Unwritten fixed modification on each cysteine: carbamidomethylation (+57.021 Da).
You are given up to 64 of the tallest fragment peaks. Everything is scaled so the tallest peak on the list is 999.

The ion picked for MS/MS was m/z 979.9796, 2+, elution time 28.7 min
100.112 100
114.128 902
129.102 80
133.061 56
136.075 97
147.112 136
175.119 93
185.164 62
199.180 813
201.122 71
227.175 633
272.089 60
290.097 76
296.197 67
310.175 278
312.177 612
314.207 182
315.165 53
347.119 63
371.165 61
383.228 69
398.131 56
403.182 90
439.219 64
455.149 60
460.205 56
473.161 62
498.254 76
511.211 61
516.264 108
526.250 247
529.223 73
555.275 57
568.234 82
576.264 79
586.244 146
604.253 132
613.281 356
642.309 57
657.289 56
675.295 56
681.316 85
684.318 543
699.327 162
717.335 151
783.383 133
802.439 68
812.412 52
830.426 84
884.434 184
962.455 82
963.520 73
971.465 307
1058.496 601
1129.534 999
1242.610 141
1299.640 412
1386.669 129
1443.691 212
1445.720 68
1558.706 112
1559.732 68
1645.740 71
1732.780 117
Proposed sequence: LLSSDGSGIASSTVASSEYK
Match probability: 0.99
Mods: none | Elemental formula: C82H135N21O34 | Calculated monoisotopic mass: 1957.9480 Da | Mass error: -1.7 ppm | Explained intensity: 71% | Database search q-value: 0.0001 | Stretches of unproven order: none
Assignments:
y1 147.112
y2 310.175
y3 439.219
y4 526.250
y5 613.281
y6 684.318
y7 783.383
y8 884.434
y9 971.465
y10 1058.496
y11 1129.534
y12 1242.610
y13 1299.640
y14 1386.669
y15 1443.691
y16 1558.706
y17 1645.740
y18 1732.780
b2 227.175
b3 314.207
b5 516.264
b8 717.335
b9 830.426
y1-H2O 129.102
b3-H2O 296.197
b4-H2O 383.228
b5-H2O 498.254
b6-H2O 555.275
b7-H2O 642.309
b8-H2O 699.327
b9-H2O 812.412
a2 199.180
int LS 201.122
int SSD-H2O 272.089
int SSD 290.097
int GSGI 315.165
int SSDG 347.119
int LSSD 403.182
imm Y 136.075

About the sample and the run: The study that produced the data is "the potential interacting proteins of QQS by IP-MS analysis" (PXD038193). The sample was taken from Arabidopsis thaliana. Sample conditions: material: anthers; time: flower stage 12-15; genotype: QQS overexpression (35S:QQS-GFP); extract: anti-GFP immunoprecipitation. Proteins were subjected to digestion with trypsin. Acquired on LTQ with HCD.